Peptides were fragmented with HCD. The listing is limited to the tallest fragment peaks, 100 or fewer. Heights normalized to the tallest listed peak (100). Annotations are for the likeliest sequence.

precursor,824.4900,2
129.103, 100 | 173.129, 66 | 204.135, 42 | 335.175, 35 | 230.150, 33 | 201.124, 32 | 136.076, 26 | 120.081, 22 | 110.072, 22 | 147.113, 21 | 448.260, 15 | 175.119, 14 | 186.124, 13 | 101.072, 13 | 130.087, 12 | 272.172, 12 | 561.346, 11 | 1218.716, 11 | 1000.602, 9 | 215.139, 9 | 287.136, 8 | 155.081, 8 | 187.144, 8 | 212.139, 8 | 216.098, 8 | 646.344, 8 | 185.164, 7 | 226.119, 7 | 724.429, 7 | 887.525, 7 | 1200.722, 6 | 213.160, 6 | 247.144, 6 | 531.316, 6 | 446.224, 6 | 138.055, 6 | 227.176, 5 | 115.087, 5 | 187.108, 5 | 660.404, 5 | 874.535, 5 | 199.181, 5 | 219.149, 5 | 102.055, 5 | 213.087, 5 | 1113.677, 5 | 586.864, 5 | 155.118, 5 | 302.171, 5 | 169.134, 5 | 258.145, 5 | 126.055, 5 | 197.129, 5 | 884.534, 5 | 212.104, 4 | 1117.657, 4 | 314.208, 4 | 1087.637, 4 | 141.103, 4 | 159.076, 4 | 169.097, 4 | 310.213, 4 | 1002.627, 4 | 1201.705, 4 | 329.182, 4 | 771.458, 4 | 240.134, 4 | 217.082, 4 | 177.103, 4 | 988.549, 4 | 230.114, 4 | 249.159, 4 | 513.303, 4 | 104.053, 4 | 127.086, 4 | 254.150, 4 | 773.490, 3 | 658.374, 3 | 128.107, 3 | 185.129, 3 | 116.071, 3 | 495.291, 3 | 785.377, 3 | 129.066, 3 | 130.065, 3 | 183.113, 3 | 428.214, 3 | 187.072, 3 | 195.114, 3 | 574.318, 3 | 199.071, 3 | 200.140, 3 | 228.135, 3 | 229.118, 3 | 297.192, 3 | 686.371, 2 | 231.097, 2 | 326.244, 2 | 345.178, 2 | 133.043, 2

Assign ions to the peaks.
147.113 y_1+, 204.135 y_2+, 335.175 y_3+, 448.260 y_4+, 561.346 y_5+, 660.404 y_6+, 773.490 y_7+, 874.535 y_8+, 1002.627 y_9+, 1117.657 y_10+, 1218.716 y_11+, 724.429 y_13++, 201.124 b_2+, 302.171 b_3+, 531.316 b_5+, 646.344 b_6+, 988.549 b_9+, 1087.637 b_10+, 1200.722 b_11+, 129.103 y_1-H2O+, 130.087 y_1-NH3+, 186.124 y_2-H2O+, 187.108 y_2-NH3+, 1201.705 y_11-NH3+, 183.113 b_2-H2O+, 513.303 b_5-H2O+, 173.129 a_2+, 314.208 int TLV, 326.244 int LVL, 345.178 int KTD, 446.224 int TKTD, 104.053 M immonium

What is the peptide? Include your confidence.
TVTKTDKTLVLLMGK
Posterior probability: 99%